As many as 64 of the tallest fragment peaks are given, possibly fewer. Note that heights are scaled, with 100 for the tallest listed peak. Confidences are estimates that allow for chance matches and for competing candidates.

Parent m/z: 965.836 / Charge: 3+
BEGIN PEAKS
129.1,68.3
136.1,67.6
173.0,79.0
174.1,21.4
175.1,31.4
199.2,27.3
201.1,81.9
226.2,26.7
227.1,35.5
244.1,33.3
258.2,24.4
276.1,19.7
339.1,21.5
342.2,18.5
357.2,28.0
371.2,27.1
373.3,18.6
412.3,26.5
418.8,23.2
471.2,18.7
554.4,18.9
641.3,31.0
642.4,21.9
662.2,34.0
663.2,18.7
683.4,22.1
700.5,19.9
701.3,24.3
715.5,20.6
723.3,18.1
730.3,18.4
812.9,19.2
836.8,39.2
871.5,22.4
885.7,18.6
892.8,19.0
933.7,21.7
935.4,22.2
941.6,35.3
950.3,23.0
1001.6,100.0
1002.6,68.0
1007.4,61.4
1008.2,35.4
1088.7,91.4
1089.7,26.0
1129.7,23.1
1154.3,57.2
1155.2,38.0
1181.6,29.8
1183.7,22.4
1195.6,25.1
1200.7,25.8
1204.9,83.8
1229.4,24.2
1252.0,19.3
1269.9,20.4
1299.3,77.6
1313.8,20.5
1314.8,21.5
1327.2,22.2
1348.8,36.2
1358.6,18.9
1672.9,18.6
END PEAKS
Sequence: SIVGMTMYNQVTQEIAKPSELLTSVR - very strong
Molecular formula: C125H211N33O41S2
Calculated monoisotopic mass: 2894.4882 Da
Neutral mass: 2894.486 Da
Order not shown by the fragments: S1-I2, V3-G4, Q10-V11, T12-E14, P18-V25
Ion assignments: 136.1 immonium Y; 173.0 a2; 175.1 y1; 201.1 b2; 339.1 b4-H2O; 357.2 b4; 836.8 y15^2; 950.3 y17^2; 1001.6 y9; 1002.6 y9 M+1; 1007.4 y18^2; 1088.7 y19^2; 1129.7 y10; 1154.3 y20^2; 1183.7 y11-NH3; 1195.6 y21-H2O^2; 1200.7 y11; 1204.9 y21^2; 1313.8 y12

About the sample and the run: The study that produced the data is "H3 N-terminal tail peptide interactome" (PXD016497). Species sampled: Xenopus laevis. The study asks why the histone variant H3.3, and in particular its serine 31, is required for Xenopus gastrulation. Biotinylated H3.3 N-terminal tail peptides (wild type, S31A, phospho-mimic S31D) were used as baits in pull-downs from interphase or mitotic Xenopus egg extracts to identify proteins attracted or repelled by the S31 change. Conditions of this sample: material: egg extract; extract: biotinylated H3.3 N-terminal tail peptide pull-down, streptavidin beads. Digestion of the proteins employed trypsin. Peptides were fragmented with HCD and the spectra were recorded on Orbitrap Fusion. Expect fragment mass errors of up to 0.5 m/z.